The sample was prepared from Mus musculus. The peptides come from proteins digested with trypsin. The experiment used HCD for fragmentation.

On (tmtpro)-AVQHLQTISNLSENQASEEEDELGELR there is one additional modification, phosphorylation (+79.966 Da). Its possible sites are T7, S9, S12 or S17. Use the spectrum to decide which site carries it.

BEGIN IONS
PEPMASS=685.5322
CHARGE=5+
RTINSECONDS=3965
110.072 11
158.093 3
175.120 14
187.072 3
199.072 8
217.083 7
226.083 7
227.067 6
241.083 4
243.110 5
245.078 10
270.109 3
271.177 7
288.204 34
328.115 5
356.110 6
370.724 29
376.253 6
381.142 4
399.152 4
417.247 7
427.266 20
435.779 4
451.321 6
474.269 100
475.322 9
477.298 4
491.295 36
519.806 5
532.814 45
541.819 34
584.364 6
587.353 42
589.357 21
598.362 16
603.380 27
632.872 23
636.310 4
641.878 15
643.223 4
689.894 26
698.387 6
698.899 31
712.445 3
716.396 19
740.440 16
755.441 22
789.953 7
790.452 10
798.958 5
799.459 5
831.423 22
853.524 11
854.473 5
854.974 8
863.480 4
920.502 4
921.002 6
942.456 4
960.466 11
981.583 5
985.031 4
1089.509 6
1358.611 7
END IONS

A fit to b12²⁺ at 798.958, b13²⁺ at 863.480 and b14²⁺ at 920.502 is obtained with S17 and not with S12. The site that agrees with b9²⁺ at 641.878, b10²⁺ at 698.899 and b11²⁺ at 755.441 is S17 and not S9. Ion(s) b7²⁺ at 541.819, b10²⁺ at 698.899 and b11²⁺ at 755.441: match for S17, no match for T7. Assigned site S17: (tmtpro)-AVQHLQTISNLSENQAS(ph)EEEDELGELR.

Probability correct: 98%
Peak annotations: y4 474.27, b7-H2O²⁺ 532.81, y5 587.35, b6²⁺ 491.30, b7²⁺ 541.82, y2 288.20, b10²⁺ 698.90, b4²⁺ 370.72, b3 603.38, b10-H2O²⁺ 689.89, b9-H2O²⁺ 632.87, b11²⁺ 755.44, y7 831.42, b8-H2O²⁺ 589.36, b5²⁺ 427.27, y6 716.40, b8²⁺ 598.36, b4 740.44, b9²⁺ 641.88, y1 175.12, y8 960.47, H immonium 110.07, b5 853.52, internal-ED 245.08, b12-NH3²⁺ 790.45, b2 475.32, internal-SE-H2O 199.07, b13-NH3²⁺ 854.97, b12-H2O²⁺ 789.95, internal-SE 217.08, y12-H3PO4 1358.61, y3 417.25, y2-NH3 271.18, y6-H2O 698.39, b14²⁺ 13C 921.00, internal-ED-H2O 227.07, y9 1089.51, b1 376.25, internal-NQ 243.11, b13-H2O²⁺ 854.47, b6 981.58, b12²⁺ 13C 799.46, b12²⁺ 798.96, b14²⁺ 920.50, b13²⁺ 863.48, y8-H2O 942.46, internal-GE 187.07, a4 712.45, y1-NH3 158.09